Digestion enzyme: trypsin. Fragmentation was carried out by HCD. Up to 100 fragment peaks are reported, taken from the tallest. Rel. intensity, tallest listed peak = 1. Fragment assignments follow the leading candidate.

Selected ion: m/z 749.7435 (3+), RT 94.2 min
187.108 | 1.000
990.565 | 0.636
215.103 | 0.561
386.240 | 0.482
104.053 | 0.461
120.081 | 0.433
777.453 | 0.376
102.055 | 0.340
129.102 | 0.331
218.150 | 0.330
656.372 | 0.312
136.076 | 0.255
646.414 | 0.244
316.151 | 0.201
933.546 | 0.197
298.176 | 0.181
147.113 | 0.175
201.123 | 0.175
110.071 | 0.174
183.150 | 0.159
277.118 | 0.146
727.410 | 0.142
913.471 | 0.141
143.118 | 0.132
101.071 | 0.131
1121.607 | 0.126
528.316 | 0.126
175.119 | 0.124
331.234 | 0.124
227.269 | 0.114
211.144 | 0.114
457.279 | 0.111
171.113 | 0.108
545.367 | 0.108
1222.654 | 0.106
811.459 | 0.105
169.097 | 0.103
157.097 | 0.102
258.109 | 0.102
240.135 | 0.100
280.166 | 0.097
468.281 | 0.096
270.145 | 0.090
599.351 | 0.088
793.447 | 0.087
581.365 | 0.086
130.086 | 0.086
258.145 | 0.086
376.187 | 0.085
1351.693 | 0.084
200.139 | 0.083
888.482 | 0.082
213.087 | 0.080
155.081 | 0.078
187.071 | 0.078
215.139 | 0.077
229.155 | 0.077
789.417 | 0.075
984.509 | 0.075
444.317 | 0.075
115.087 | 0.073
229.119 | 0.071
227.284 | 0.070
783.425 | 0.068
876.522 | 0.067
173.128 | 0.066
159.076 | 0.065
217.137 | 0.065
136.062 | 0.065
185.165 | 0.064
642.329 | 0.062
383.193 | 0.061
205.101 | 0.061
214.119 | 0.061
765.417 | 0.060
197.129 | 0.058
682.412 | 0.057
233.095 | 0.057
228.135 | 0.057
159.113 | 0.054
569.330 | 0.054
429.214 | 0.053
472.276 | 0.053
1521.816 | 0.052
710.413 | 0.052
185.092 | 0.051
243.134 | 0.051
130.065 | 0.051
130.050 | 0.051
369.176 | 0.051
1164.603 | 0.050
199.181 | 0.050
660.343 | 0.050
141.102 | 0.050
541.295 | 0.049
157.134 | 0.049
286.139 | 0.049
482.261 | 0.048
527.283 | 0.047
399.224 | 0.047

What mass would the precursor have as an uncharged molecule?
It is 2246.209 Da, since (m/z − 1.00728) × 3 gives that value.

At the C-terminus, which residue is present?
Lysine, symbol K.

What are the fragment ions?
* 147.113 = y1 +K
* 218.150 = y2 +A
* 331.234 = y3 +I
* 444.317 = y4 +L
* 545.367 = y5 +T
* 646.414 = y6 +T
* 777.453 = y7 +M
* 876.522 = y8 +V
* 933.546 = y9 +G
* 990.565 = y10 +G
* 1121.607 = y11 +M
* 1222.654 = y12 +T
* 1351.693 = y13 +E
* 215.103 = b2 +DV
* 316.151 = b3 +T
* 783.425 = b8
* 129.102 = y1-H2O
* 130.086 = y1-NH3
* 200.139 = y2-H2O
* 201.123 = y2-NH3
* 765.417 = b8-H2O
* 187.108 = a2
* 214.119 = int(GGV)
* 240.135 = int(SLG-H2O)
* 258.145 = int(SLG)
* 280.166 = int(VTP-H2O)
* 298.176 = int(VTP)
* 399.224 = int(TPLS)
* 468.281 = int(PLSLG)
* 581.365 = int(PLSLGI)
* 102.055 = E immonium
* 104.053 = M immonium

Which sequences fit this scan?
DVTPLSLGIETMGGVMTTLIAK (good, 90%)

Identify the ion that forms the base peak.
Peak at m/z 187.108, assigned a2: the first 2 residues (DV), charge 1+, minus CO.